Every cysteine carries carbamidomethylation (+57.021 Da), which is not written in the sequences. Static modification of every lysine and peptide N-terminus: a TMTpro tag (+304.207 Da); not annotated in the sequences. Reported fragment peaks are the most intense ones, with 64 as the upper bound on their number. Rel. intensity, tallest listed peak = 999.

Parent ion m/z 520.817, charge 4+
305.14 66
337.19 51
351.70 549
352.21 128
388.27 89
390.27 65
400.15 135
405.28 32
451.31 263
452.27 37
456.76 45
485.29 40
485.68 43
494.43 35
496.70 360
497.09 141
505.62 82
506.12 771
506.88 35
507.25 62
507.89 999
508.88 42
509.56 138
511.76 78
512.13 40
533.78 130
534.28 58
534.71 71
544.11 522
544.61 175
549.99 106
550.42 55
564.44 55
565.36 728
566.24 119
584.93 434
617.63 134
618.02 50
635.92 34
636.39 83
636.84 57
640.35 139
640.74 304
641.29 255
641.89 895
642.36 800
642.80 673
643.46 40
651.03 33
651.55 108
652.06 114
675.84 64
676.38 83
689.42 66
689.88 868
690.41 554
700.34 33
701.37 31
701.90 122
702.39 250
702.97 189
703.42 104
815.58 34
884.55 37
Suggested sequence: YGGKPGPLHNK [99%]
Monoisotopic mass: 2079.2411 Da
Intensity explained: 44%
Cleavages seen: 6 of 10
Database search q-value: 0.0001
Protein match: Putative secreted protease (KY5_3060c, A0A291Q939)
Location: 143-153
Organism: Streptomyces formicae
Annotation:
507.89 b(4) 2+
689.88 b(8) 2+
506.12 b(9) 3+
565.36 y(2)
351.70 y(3) 2+
544.11 b(10) 3+
584.93 b(6) 2+
451.31 y(1)
702.39 y(3)
533.78 y(7) 2+
566.24 y(2) isotope
456.76 y(5) 2+
485.29 y(6) 2+
452.27 y(1) isotope

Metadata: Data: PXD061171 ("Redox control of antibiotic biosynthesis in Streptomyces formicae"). Taxon: Streptomyces formicae. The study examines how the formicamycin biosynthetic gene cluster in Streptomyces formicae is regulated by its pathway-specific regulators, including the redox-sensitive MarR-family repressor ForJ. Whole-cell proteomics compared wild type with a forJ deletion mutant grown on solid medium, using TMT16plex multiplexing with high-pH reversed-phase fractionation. Experimental condition: material: whole-cell biomass; medium: SFM agar; time: 5 days growth. The peptides result from digestion with trypsin. The spectra come from Orbitrap Eclipse, and fragmentation was by CID. Low-resolution MS/MS; allow 0.5 m/z on fragment masses.